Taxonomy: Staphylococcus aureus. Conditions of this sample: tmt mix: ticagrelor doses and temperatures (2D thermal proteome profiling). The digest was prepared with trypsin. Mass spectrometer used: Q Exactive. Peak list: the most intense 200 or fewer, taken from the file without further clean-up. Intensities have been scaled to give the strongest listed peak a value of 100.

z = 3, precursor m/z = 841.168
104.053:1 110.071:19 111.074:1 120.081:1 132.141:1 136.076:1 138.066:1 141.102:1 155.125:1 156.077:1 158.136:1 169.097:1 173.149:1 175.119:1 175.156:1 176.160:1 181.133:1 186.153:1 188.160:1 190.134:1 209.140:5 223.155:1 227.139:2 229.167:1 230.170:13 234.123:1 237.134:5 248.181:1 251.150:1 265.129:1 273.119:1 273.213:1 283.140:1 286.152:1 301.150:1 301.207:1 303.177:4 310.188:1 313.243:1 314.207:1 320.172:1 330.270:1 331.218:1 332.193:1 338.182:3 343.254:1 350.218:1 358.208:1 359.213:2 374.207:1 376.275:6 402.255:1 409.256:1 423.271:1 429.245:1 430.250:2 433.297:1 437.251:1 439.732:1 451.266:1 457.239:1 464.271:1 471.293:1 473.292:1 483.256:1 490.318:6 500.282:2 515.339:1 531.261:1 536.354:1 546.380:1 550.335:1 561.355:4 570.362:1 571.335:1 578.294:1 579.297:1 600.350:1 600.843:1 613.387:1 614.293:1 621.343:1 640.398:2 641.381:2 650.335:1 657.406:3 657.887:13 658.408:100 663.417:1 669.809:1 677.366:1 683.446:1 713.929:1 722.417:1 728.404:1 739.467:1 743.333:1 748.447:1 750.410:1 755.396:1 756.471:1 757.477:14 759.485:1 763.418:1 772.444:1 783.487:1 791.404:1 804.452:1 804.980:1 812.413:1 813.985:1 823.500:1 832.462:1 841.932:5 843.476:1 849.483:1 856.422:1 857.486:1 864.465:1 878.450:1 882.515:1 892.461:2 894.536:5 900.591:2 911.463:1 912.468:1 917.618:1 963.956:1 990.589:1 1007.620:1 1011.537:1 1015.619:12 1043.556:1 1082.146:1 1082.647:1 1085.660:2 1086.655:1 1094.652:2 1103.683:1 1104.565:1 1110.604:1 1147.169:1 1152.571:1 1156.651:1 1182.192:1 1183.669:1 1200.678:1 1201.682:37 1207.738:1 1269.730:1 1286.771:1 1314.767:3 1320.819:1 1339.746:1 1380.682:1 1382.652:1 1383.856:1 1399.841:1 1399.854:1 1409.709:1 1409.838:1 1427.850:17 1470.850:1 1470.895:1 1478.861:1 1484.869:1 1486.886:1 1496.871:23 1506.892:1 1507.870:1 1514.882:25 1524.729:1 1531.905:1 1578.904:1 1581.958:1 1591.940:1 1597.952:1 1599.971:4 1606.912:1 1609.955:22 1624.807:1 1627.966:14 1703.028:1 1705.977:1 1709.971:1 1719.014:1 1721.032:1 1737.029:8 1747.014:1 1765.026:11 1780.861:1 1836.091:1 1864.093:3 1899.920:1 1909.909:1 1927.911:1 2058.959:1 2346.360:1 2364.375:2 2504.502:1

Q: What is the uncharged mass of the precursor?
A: In daltons, 2520.482, from (m/z − 1.00728) × 3.

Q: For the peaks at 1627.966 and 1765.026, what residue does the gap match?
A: The distance between the peaks is 137.060, which fits the residue mass of histidine (H), 137.059.

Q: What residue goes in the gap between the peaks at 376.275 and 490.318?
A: Gap 114.043: asparagine (N), residue mass 114.043.

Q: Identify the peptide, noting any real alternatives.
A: (+229.16)-EAIK(+229.16)DADIISLHVPANK(+229.16) (near certain)

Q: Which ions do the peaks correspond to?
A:
mz,ion
110.071,imm(H)
111.074,imm(H) isotope
141.102,internal-PA-CO
169.097,internal-PA
209.140,internal-HV-CO
223.155,internal-LH-CO
230.170,tag ion
237.134,internal-HV
251.150,internal-LH
283.140,internal-PAN
314.207,internal-IIS
320.172,internal-SLH-H2O
331.218,a1
338.182,internal-SLH
350.218,internal-LHV
359.213,b1
376.275,y1
402.255,a2
430.250,b2
437.251,internal-SLHV
451.266,internal-ISLH
473.292,y2-NH3
490.318,y2
515.339,a3
561.355,y3
640.398,y4-H2O
641.381,y4-NH3
657.887,b8++
658.408,y4
757.477,y5
894.536,y6
900.591,b4
990.589,y7-NH3
1007.620,y7
1015.619,b5
1082.146,y16++
1082.647,y16++ isotope
1094.652,y8
1183.669,b7-H2O
1201.682,b7
1207.738,y9
1286.771,a8
1314.767,b8
1320.819,y10
1399.854,a9
1409.838,b9-H2O
1427.850,b9
1486.886,a10
1496.871,b10-H2O
1506.892,y12
1514.882,b10
1599.971,a11
1609.955,b11-H2O
1627.966,b11
1737.029,a12
1747.014,b12-H2O
1765.026,b12
1836.091,a13
1864.093,b13

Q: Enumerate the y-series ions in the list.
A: y1, y2, y3, y4, y5, y6, y7, y8, y9, y10, y12 and y16.

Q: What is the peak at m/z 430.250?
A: The peak at m/z 430.250 belongs to b2, i.e. the first 2 residues (EA), charge 1+.

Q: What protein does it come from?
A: D-lactate dehydrogenase (ldhD, P72357), residues 194 to 210; number of other genes with the same peptide: 3.

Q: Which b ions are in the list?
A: b1, b2, b4, b5, b7, b8, b9, b10, b11, b12 and b13.